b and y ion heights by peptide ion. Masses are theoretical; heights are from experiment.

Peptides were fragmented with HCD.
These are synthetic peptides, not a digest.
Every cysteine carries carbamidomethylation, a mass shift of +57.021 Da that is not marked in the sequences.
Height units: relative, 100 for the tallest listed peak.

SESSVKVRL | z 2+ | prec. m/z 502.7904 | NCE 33
132.1019	44	y1
217.0819	49	b2
258.1868	2	y4++
288.2030	8	y2
304.1139	10	b3
307.7210	5	y5++
351.2371	8	y6++
387.2714	17	y3
391.1460	2	b4
394.7531	49	y7++
459.2744	8	y8++
515.3664	46	y4
614.4348	27	y5
701.4669	30	y6
788.4988	100	y7
917.5414	4	y8

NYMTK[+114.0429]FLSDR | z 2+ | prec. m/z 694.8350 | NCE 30
175.1190	19	y1
278.1135	56	b2
290.1459	8	y2
377.1779	41	y3
409.1540	28	b3
440.2378	4	y6++
490.2620	28	y4
490.7616	17	y7++
510.2017	5	b4
556.2819	25	y8++
637.3304	64	y5
637.8135	35	y9++
752.3396	3	b5
879.4683	41	y6
899.4080	3	b6
980.5160	100	y7
1012.4921	4	b7
1111.5564	93	y8
1274.6198	3	y9

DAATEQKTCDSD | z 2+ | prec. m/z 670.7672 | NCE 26
134.0448	17	y1
187.0713	100	b2
221.0768	35	y2
258.1085	72	b3
336.1038	14	y3
359.1561	44	b4
488.1987	9	b5
496.1344	14	y4
542.2166	32	y9++
560.7324	9	b10++
577.7352	21	y10++
597.1821	12	y5
604.2484	18	b11++
616.2573	8	b6
725.2770	40	y6
845.4000	13	b8
853.3356	58	y7
982.3782	61	y8
1005.4306	18	b9
1083.4259	71	y9
1120.4575	17	b10
1154.4630	17	y10

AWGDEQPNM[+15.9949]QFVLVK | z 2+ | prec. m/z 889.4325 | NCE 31
147.1128	21	y1
246.1812	21	y2
258.1237	41	b2
315.1452	7	b3
359.2653	25	y3
430.1721	18	b4
458.3337	12	y4
546.2995	18	y9++
559.2147	13	b5
605.4021	9	y5
687.2733	14	b6
733.4607	6	y6
853.9140	2	y14++
880.4961	4	y7
994.5390	7	y8
1045.4044	2	b9
1091.5918	100	y9
1173.4629	2	b10
1219.6504	7	y10
1320.5314	2	b11
1348.6930	5	y11
1419.5997	2	b12
1463.7198	4	y12
1520.7413	13	y13
1532.6838	1	b13

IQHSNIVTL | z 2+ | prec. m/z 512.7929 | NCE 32
132.1019	63	y1
233.1496	95	y2
242.1499	7	b2
290.6455	7	b5++
347.1876	8	b6++
379.2088	19	b3
447.2456	7	b8++
580.2838	58	b5
693.3679	100	b6
792.4363	25	b7
893.4839	9	b8

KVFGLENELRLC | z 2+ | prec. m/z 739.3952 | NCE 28
179.0485	15	y1
228.1707	21	b2
292.1326	9	y2
375.2391	14	b3
432.2605	3	b4
448.2337	14	y3
545.3446	11	b5
561.3177	23	y4
593.8326	22	b10++
625.8135	14	y10++
650.3746	18	b11++
674.3872	7	b6
675.3477	3	y11++
690.3604	8	y5
788.4301	3	b7
804.4033	30	y6
917.4727	6	b8
933.4459	35	y7
1030.5568	3	b9
1046.5299	12	y8
1103.5514	47	y9
1186.6578	2	b10
1250.6198	100	y10
1299.7419	2	b11
1349.6882	25	y11

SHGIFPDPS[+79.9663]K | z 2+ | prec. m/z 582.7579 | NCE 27
147.1128	7	y1
225.0982	89	b2
282.1197	20	b3
395.2037	35	b4
411.1639	19	y3
539.2419	3	y9++
542.2722	37	b5
623.2437	10	y5
754.3519	100	b7
770.3121	10	y6
940.4176	17	y8

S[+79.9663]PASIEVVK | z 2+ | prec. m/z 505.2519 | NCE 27
147.1128	13	y1
246.1812	7	y2
265.0584	6	b2
336.0955	6	b3
345.2496	5	y3
421.7527	58	y8++
474.2922	6	y4
587.3763	10	y5
674.4083	100	y6
745.4454	38	y7
842.4982	8	y8

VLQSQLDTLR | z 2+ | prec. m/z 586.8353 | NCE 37
175.1190	23	y1
213.1598	27	b2
288.2030	8	y2
341.2183	5	b3
389.2507	53	y3
428.2504	1	b4
504.2776	36	y4
617.3617	34	y5
745.4203	23	y6
832.4523	100	y7
960.5109	52	y8
1073.5950	7	y9

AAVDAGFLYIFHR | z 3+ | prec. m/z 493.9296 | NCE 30
143.0815	30	b2
175.1190	15	y1
242.1499	6	b3
286.6688	1	y4++
312.1779	15	y2
357.1768	4	b4
368.2005	8	y5++
424.7425	10	y6++
459.2463	47	y3
485.2354	1	b6
498.2767	7	y7++
526.7874	21	y8++
562.3060	25	y9++
572.3303	52	y4
619.8195	33	y10++
632.3038	1	b7
669.3537	15	y11++
704.8723	3	y12++
735.3937	100	y5
745.3879	1	b8
848.4777	67	y6
995.5461	15	y7
1052.5676	21	y8
1123.6047	10	y9
1238.6317	9	y10